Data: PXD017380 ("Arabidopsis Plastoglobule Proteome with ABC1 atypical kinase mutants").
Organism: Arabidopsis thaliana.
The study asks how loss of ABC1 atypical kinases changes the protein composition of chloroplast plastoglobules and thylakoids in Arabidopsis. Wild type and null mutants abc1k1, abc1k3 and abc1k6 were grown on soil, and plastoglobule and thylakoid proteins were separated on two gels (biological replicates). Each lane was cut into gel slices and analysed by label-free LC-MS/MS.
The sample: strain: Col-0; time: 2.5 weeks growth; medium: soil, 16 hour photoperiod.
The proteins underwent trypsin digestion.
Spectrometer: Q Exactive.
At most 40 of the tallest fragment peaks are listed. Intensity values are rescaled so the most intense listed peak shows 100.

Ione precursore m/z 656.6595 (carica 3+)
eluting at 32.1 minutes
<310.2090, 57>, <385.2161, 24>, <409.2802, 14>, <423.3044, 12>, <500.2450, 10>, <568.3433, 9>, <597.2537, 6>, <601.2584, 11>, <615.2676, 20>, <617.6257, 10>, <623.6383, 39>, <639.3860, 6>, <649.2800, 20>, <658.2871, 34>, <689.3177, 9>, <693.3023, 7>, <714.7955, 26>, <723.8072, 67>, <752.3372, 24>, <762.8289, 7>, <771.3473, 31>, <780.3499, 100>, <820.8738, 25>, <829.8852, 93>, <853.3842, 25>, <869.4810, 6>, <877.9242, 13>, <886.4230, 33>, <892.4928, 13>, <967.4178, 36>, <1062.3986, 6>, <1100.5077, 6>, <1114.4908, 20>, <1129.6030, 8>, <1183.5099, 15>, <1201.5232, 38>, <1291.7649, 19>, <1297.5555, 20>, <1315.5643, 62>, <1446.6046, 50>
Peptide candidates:
#1 VPLVLMNSFNTHDDTHK, probability 99%
Mods: none | Chemical formula: C86H134N24O27S | Intensity explained: 88% | Observed mass: 1966.957 Da | Residues the ladder does not order: T15-K17
Peak identities: y_13²⁺ 780.3499; y_14²⁺ 829.8852; y_12²⁺ 723.8072; y_11 1315.5643; b_3 310.2090; y_12 1446.6046; y_16³⁺ 623.6383; y_10 1201.5232; y_8 967.4178; y_11²⁺ 658.2871; y_15²⁺ 886.4230; y_13-H2O²⁺ 771.3473; y_12-H2O²⁺ 714.7955; y_14-H2O²⁺ 820.8738; y_7 853.3842; y_6 752.3372; y_3 385.2161; y_11-H2O²⁺ 649.2800; y_5 615.2676; y_11-H2O 1297.5555; y_9 1114.4908; y_10-H2O 1183.5099; b_4 409.2802; y_15-NH3²⁺ 877.9242; y_10²⁺ 601.2584; y_4 500.2450; y_5-H2O 597.2537